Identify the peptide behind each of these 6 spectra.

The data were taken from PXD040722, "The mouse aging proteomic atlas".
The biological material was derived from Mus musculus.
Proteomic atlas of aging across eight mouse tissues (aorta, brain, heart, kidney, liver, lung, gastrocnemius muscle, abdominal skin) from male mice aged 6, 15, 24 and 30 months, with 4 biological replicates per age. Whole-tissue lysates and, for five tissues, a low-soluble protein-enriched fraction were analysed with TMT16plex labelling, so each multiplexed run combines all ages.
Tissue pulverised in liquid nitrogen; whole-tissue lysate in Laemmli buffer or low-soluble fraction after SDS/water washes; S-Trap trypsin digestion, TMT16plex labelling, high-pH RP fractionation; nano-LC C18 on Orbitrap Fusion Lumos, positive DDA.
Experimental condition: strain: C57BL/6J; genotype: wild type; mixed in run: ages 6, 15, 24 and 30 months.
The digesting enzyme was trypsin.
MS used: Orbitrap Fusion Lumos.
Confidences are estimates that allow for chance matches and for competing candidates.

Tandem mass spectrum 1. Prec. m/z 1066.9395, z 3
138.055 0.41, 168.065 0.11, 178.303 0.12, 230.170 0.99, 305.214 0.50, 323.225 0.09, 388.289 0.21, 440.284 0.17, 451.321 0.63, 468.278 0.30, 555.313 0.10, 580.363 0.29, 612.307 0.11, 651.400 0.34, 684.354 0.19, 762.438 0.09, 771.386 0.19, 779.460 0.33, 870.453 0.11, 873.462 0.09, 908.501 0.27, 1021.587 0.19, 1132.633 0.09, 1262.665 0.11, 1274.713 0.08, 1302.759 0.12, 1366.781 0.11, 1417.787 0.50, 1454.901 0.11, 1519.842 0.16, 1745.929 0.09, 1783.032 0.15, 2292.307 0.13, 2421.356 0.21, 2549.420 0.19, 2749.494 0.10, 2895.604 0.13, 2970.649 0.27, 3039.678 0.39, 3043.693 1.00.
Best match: [TMTpro]-YSESVK[TMTpro]DAQEK[TMTpro]LEQAEK[TMTpro]
Est. probability: 0.99
Interpreted peaks:
451.321	y1
580.363	y2
651.400	y3
779.460	y4
908.501	y5
1021.587	y6
468.278	b1
555.313	b2
684.354	b3
771.386	b4
870.453	b5
1302.759	b6
1417.787	b7
1745.929	b10
873.462	b10++
1274.713	b14++
762.438	y4-NH3
440.284	a1
305.214	cleaved tag

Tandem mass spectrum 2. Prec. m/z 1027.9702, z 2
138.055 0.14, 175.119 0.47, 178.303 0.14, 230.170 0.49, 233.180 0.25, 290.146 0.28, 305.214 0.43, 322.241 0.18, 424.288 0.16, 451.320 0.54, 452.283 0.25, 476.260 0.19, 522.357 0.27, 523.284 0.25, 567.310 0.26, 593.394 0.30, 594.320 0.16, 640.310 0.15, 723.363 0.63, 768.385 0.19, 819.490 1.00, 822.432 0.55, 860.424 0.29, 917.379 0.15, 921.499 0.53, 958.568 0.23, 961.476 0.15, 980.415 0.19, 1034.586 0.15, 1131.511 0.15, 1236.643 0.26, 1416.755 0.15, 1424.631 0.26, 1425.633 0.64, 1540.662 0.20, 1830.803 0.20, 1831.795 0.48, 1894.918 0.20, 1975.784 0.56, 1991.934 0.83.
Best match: [+304.2071]-FDSNC[+45.9877]ITPGTEFM[+15.9949]AR
Est. probability: 0.90
Interpreted peaks:
175.119	y1
452.283	b1
567.310	b2
768.385	b4
917.379	b5
1131.511	b7
476.260	y4-CH4SO
860.424	y8-CH4SO
961.476	y9-CH4SO
1424.631	y13-CH4SO
424.288	a1
305.214	cleaved tag

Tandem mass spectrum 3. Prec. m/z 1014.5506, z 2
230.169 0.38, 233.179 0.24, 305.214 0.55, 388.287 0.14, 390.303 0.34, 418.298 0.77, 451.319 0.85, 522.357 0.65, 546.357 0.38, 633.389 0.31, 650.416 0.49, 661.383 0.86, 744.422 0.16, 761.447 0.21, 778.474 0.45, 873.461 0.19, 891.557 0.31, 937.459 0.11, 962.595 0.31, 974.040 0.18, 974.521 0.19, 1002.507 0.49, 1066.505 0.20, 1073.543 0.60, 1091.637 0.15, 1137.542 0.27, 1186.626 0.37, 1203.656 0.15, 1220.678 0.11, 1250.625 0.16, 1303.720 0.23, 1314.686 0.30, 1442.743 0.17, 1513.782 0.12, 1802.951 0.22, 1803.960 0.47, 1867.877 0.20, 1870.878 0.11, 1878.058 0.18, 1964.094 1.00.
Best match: [TMTpro]-LQDM[Oxidation]EEALQQAK[TMTpro]
Est. probability: 0.99
Interpreted peaks:
451.319	y1
522.357	y2
650.416	y3
778.474	y4
891.557	y5
962.595	y6
1091.637	y7
1220.678	y8
418.298	b1
546.357	b2
661.383	b3
937.459	b5
1066.505	b6
1137.542	b7
1250.625	b8
761.447	y4-NH3
1203.656	y8-NH3
1303.720	y9-CH4SO
744.422	b4-CH4SO
873.461	b5-CH4SO
1002.507	b6-CH4SO
1073.543	b7-CH4SO
1186.626	b8-CH4SO
1314.686	b9-CH4SO
1442.743	b10-CH4SO
1513.782	b11-CH4SO
390.303	a1
633.389	a3
305.214	cleaved tag

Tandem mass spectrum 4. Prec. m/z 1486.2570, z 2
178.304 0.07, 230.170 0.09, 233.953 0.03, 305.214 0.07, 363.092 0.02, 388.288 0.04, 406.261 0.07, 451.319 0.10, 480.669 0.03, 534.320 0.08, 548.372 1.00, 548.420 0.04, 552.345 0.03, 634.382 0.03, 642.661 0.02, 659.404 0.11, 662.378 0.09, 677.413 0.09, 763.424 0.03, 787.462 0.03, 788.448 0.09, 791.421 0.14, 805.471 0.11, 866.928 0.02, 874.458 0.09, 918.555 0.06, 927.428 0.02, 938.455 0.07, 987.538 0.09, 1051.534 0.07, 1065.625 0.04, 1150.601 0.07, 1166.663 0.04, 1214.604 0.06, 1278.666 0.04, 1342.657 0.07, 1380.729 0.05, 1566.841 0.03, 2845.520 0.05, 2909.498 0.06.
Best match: [TMTpro]-TQQEM[Oxidation]LYQTQM[Oxidation]STFIQEPK[TMTpro]
Est. probability: 0.99
Interpreted peaks:
451.319	y1
548.372	y2
677.413	y3
805.471	y4
918.555	y5
1065.625	y6
1166.663	y7
406.261	b1
534.320	b2
662.378	b3
791.421	b4
938.455	b5
1051.534	b6
1214.604	b7
1342.657	b8
659.404	y3-H2O
787.462	y4-H2O
788.448	y4-NH3
874.458	b5-CH4SO
987.538	b6-CH4SO
1150.601	b7-CH4SO
1278.666	b8-CH4SO
634.382	a3
763.424	a4
305.214	cleaved tag

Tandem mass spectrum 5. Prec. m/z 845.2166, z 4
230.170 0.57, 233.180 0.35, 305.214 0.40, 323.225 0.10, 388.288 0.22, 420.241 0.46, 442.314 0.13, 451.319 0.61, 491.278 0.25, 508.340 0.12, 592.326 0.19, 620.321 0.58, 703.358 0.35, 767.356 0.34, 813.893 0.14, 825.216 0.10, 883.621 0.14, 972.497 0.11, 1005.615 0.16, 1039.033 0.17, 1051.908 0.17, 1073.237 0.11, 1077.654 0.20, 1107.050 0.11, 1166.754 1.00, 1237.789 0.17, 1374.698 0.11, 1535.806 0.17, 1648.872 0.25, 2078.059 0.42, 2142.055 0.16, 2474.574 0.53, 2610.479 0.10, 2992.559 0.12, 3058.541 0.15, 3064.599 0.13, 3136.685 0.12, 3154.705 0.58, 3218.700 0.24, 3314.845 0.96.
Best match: [TMTpro]-DAEM[Oxidation]PATEK[TMTpro]DLAEDAPWK[TMTpro]K[TMTpro]
Est. probability: 0.90
Interpreted peaks:
451.319	y1
883.621	y2
442.314	y2++
1166.754	y4
1237.789	y5
420.241	b1
491.278	b2
620.321	b3
767.356	b4
703.358	b4-CH4SO
972.497	b7-CH4SO
1648.872	b10-CH4SO
592.326	a3
305.214	cleaved tag

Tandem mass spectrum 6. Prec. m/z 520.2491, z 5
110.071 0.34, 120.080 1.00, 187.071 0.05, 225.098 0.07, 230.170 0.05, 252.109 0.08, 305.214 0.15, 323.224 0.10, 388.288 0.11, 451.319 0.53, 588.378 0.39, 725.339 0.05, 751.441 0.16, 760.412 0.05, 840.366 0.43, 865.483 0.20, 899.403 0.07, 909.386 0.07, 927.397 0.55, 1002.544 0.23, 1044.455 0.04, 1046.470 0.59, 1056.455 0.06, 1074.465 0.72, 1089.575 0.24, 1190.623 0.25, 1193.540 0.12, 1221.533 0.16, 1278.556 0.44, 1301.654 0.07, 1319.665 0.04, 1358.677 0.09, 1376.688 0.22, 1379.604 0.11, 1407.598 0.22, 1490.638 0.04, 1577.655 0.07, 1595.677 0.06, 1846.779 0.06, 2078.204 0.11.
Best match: [+304.2071]-C[+45.9877]RDDSFFGETSHNYHK[+304.2071]
Est. probability: 0.90
Interpreted peaks:
451.319	y1
588.378	y2
751.441	y3
865.483	y4
1002.544	y5
1089.575	y6
1190.623	y7
1319.665	y8
1376.688	y9
725.339	b3
840.366	b4
927.397	b5
1074.465	b6
1221.533	b7
1278.556	b8
1407.598	b9
1595.677	b11
1846.779	b13
1301.654	y8-H2O
1358.677	y9-H2O
909.386	b5-H2O
1056.455	b6-H2O
1490.638	b10-H2O
1577.655	b11-H2O
899.403	a5
1046.470	a6
1193.540	a7
1379.604	a9
187.071	GE internal
225.098	SH internal
252.109	HN internal
110.071	imm(H)
120.080	imm(F)
305.214	cleaved tag